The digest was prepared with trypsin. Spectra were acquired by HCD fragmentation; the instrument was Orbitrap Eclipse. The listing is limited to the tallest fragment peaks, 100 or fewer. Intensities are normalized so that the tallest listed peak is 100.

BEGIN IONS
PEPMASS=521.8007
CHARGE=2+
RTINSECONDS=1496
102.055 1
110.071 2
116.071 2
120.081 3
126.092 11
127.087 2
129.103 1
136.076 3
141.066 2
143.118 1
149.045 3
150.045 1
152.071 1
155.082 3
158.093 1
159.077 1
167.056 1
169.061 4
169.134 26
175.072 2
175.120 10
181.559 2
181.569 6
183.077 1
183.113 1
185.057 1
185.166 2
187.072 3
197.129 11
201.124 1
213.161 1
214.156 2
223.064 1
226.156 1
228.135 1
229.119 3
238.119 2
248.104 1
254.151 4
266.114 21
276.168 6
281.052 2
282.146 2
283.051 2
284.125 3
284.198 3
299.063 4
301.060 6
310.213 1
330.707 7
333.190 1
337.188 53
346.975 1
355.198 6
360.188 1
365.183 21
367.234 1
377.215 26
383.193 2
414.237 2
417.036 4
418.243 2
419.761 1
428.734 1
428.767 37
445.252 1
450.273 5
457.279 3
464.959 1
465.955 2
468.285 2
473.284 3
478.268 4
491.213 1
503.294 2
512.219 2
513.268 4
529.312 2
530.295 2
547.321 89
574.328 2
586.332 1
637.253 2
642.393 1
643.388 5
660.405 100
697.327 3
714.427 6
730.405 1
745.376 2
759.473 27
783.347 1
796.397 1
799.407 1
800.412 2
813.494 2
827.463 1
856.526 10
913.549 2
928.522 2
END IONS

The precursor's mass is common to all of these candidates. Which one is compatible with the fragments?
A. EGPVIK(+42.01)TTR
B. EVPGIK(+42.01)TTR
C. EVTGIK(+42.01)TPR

A fits best. b and y ions matched: 14 for A, 10 for B and 4 for C.

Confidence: very strong
Labelled peaks: 660.405: y5+; 547.321: y4+; 428.767: y7++; 759.473: y6+; 377.215: y3+; 169.134: internal PV-CO; 365.183: b4-H2O+; 266.114: b3-H2O+; 197.129: internal PV; 126.092: immonium K(ac)-NH3; 856.526: y7+; 175.120: y1+; 330.707: y5++; 355.198: a4+; 276.168: y2+; 169.061: b2-H2O+; 478.268: b5-H2O+; 254.151: internal GPV; 284.125: b3+; 155.082: internal GP; 457.279: y8++; 284.198: internal IK(+42.01); 187.072: b2+; 127.087: internal GP-CO; 383.193: b4+; 913.549: y8+; 530.295: y4-NH3+; 529.312: y4-H2O+; 185.166: internal VI-CO; 419.761: y7-H2O++; 367.234: internal GPVI; 143.118: immonium K(ac); 102.055: a1+; 159.077: a2+; 158.093: y1-NH3+; 642.393: y5-H2O+; 213.161: internal VI; 310.213: internal PVI; 360.188: y3-NH3+